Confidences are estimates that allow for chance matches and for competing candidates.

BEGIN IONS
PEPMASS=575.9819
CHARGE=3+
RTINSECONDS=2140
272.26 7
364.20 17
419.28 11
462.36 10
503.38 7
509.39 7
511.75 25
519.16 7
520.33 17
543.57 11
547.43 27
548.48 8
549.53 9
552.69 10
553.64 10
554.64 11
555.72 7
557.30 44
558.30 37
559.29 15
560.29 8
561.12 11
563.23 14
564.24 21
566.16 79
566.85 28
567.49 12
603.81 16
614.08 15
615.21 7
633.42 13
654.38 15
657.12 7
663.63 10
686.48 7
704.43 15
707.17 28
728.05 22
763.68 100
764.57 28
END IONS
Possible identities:
  IRPDINVDVALTM(+15.99)PR	0.99
Formula: C74H128N22O23S | Calculated mass: 1724.9243 Da | Precursor mass error: -0.3 ppm | Bonds covered: 8 of 14 | Source protein: Nucleolar protein 6 (NOL6, Q9H6R4) | Residues: 172-186 | Neutral mass: 1724.924 Da
Peak identities:
566.16 y10^2
547.43 b10^2
511.75 b9^2
728.05 b13^2
520.33 y4
603.81 b11^2
654.38 b12^2
704.43 y6
633.42 y5
419.28 y3
462.36 b8^2
509.39 y9^2
686.48 y6-18
272.26 y2

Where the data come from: The analysed material came from Homo sapiens. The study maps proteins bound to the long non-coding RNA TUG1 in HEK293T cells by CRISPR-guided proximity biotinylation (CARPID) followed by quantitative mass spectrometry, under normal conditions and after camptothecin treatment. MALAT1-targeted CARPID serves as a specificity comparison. Recorded for this sample: strain: HEK293T; material: cells; treatment: bait: MALAT1-targeting guide RNA; method: CARPID proximity labelling, LC-MS/MS. Digested with trypsin. Expect fragment mass errors of up to 0.5 m/z.